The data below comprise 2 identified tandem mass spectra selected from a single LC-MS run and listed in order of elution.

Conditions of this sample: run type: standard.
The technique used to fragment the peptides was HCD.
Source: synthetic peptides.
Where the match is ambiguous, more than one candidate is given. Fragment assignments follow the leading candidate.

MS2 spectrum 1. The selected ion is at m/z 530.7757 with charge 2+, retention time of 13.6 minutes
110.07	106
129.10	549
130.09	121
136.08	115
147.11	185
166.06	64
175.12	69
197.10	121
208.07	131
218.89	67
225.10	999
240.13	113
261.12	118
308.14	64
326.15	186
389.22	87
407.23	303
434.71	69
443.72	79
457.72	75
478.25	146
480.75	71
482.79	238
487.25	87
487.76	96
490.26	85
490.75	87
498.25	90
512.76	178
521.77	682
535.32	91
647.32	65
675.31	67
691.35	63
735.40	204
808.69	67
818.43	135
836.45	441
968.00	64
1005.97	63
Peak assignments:
147.11 y1
407.23 y3
535.32 y4
735.40 y6
836.45 y7
487.25 y8^2+
225.10 b2
326.15 b3
457.72 b8^2+
129.10 y1-H2O
130.09 y1-NH3
389.22 y3-H2O
478.25 y8-H2O^2+
308.14 b3-H2O
197.10 a2
521.77 parent-H2O^2+
261.12 int(PY)
110.07 Imm-H
136.08 Imm-Y
487.76 y8^2+ 13C
Match: SHTAEKPYK (0.99)
Modified residues: none | Error: +1.8 ppm | Backbone bonds with an ion: 6 of 8

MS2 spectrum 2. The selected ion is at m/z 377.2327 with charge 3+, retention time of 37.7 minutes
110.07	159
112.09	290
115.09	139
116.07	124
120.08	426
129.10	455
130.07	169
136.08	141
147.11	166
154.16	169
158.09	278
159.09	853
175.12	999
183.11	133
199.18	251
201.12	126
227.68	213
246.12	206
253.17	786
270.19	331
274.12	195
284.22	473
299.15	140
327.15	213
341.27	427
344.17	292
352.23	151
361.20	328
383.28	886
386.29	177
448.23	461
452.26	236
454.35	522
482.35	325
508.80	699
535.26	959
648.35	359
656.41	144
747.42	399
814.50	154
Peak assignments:
175.12 y1
361.20 y2
448.23 y3
535.26 y4
648.35 y5
747.42 y6
452.26 y7^2+
508.80 y8^2+
383.28 b3
482.35 b4
158.09 y1-NH3
344.17 y2-NH3
199.18 a2
454.35 a4
183.11 int(LS-H2O)
201.12 int(LS)
246.12 int(SW-CO)
270.19 int(LR)
274.12 int(SW)
112.09 Imm-R-NH3
159.09 Imm-W
Match: LLRVLSSWR (0.99)
Modified residues: none | Error: -0.4 ppm | Backbone bonds with an ion: 8 of 8